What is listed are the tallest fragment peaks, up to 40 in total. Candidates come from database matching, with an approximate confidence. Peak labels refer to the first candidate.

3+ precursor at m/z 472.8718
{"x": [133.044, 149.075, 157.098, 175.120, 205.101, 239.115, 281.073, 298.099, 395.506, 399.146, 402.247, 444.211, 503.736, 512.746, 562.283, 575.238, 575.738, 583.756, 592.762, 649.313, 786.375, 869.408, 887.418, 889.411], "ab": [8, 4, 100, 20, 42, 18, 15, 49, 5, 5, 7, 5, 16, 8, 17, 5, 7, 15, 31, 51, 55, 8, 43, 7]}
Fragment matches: 133.044 Imm-C(cam), 175.120 y1, 205.101 a2, 239.115 internal HT, 298.099 internal C[+57.0215]H, 395.506 y9³⁺, 399.146 internal C[+57.0215]HT, 402.247 y3, 444.211 y7²⁺, 503.736 y8-H2O²⁺, 512.746 y8²⁺, 562.283 y4, 583.756 y9-H2O²⁺, 592.762 y9²⁺, 649.313 y5, 786.375 y6, 869.408 y7-H2O, 887.418 y7
Sequences that fit:
1) TMC[+57.0215]HTHSC[+57.0215]NLR 0.99
Modified residues: carbamidomethylation on C3 and carbamidomethylation on C8
Elemental formula: C54H89N21O18S3
Error: +5.6 ppm
Bond coverage: 8 of 10

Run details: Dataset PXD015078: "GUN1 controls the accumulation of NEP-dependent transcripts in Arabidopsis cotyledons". Biological source: Arabidopsis thaliana. Sample details: strain: Col-0; genotype: wild type; material: seedlings (cotyledons); treatment: lincomycin; time: 6 days after sowing; extract: soluble protein fraction. Digestion enzyme: trypsin. MS instrument: Q Exactive.